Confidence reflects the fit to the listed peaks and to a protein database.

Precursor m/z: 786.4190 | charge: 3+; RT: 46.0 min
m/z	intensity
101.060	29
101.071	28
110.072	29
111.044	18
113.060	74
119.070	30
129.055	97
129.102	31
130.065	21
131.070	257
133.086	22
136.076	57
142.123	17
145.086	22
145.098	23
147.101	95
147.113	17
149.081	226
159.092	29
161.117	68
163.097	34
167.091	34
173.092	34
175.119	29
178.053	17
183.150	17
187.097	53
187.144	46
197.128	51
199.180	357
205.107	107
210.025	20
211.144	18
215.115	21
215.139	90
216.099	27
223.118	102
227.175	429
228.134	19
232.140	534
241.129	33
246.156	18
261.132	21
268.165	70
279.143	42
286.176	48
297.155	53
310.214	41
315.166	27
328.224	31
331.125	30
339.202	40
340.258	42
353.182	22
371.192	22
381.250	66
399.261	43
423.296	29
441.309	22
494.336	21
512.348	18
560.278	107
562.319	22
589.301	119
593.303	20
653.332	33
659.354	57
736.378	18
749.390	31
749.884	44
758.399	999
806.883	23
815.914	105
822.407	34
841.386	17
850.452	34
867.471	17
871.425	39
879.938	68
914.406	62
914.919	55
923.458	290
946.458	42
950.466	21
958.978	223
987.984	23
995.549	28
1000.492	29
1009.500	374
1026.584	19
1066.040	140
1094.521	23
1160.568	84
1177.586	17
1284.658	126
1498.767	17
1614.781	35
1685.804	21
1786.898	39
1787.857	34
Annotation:
101.071: Q immonium
145.098: int. TA-28
173.092: int. TA
175.119: y1
183.150: int. PL-28
187.144: int. IT-28
197.128: int. IT-18
199.180: a2
211.144: int. PL
215.115: y2-17
215.139: int. IT
216.099: int. SQ
227.175: b2
232.140: y2
268.165: int. ITA-18
286.176: int. ITA
297.155: y5^2+
310.214: int. LIT-18
328.224: int. LIT
331.125: int. SQD
339.202: int. PLQ
340.258: b3
399.261: int. LITA
423.296: b4-18
441.309: b4
494.336: b5-18
512.348: b5
589.301: y10^2+
593.303: y5
653.332: y11^2+
749.884: y13-17^2+
758.399: y13^2+
815.914: y14^2+
850.452: y7
871.425: y15-17^2+
879.938: y15^2+
923.458: y16^2+
950.466: y17-17^2+
958.978: y17^2+
1000.492: y18-18^2+
1009.500: y18^2+
1066.040: y19^2+
1160.568: y10-17
1177.586: y10
1498.767: y13-17
Rank 1: LLITASQDPLQPTETRFVDGR
Confidence: near certain
Other possibilities: none
Modifications: none; Elemental formula: C103H169N29O34; Theoretical neutral mass: 2356.2387 Da; Share of listed intensity explained: 65%; Protein match: Stabilin-2 (STAB2, Q8WWQ8); Protein positions: 2405-2425; Protein's organism: Homo sapiens; Neutral mass: 2356.235 Da; Order not fixed by the main ion series: P9-L10, P12-E14, T15-R16, F17-D19

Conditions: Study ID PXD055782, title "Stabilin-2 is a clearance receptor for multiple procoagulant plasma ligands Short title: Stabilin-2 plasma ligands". Organism of origin: Homo sapiens. Digestion: trypsin. The instrument in this experiment was Q Exactive; ions were fragmented by HCD.